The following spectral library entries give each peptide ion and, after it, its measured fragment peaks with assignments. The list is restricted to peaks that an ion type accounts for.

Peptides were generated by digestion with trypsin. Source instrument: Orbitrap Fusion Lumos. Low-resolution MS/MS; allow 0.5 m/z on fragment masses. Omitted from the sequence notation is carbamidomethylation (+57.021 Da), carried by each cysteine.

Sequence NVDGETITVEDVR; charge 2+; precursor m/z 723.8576
186.1:21 "a2"
214.1:8 "b2"
274.2:12 "y2"
329.2:3 "b3"
369.2:2 "b4-17"
389.3:3 "y3"
498.3:2 "b5-17"
515.3:2 "b5"
518.3:5 "y4"
588.4:7 "a6"
599.2:2 "b6-17"
616.3:4 "b6"
718.4:30 "y6"
831.5:18 "y7"
932.6:38 "y8"
1061.6:9 "y9"
1100.6:3 "y10-18"
1118.6:34 "y10"
1215.6:11 "y11-18"
1233.7:100 "y11"
Est. probability: 99%